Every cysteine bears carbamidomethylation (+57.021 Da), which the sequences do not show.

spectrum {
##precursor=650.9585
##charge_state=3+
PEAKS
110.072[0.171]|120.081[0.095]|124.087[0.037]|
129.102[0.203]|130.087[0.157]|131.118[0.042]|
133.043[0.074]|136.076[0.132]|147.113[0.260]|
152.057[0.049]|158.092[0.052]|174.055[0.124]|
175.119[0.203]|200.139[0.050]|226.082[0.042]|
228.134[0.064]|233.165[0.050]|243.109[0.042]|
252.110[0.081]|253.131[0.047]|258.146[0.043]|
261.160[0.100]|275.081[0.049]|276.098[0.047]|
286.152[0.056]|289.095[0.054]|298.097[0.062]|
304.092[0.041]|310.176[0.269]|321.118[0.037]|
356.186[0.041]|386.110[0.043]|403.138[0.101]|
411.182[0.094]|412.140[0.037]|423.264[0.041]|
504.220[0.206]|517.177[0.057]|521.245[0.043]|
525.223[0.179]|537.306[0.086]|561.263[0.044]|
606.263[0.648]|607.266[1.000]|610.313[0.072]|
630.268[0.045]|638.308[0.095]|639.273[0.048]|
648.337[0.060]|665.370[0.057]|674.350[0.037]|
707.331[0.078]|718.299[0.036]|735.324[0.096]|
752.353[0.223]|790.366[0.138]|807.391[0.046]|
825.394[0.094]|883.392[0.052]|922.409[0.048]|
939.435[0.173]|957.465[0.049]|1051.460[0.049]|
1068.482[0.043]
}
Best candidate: LCHNLNMENCQNIYK
Confidence in the match: 0.99
Mods: only the fixed ones | Chemical formula: C80H127N25O26S3 | Calculated mass: 1949.8546 Da | Mass error: -0.5 ppm | Explained intensity: 42% | Precursor neutral mass: 1949.854 Da | Order taken from the database: L1-H3
Fragment annotation:
310.176  y(2)
147.113  y(1)
752.353  b(6)
129.102  y(1)-H2O
525.223  b(4)
939.435  y(7)
110.072  imm. H
130.087  y(1)-NH3
136.076  imm. Y
403.138  NCQ internal
735.324  b(6)-NH3
638.308  b(5)
825.394  y(6)
411.182  b(3)
537.306  y(4)
133.043  imm. C(cam)
610.313  a(5)
648.337  y(5)-NH3
665.370  y(5)
883.392  b(7)
1051.460  y(8)-NH3
922.409  y(7)-NH3
1068.482  y(8)
423.264  y(3)
412.140  CHN internal

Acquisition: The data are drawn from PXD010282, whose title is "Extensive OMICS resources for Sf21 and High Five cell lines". Species in the dataset: Spodoptera frugiperda and Trichoplusia ni. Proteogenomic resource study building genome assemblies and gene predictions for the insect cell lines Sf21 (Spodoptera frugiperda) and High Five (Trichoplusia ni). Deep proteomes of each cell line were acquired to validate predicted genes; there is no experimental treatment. Sample conditions: strain: Sf21; material: cells; extract: tryptic peptides, high pH reversed-phase prefractionated; method: MaxQuant Andromeda peak list, HCD FTMS. Proteolytic enzyme: trypsin. These are deconvoluted peaks, so an ion of higher charge, the precursor included, can appear at its 1+ m/z.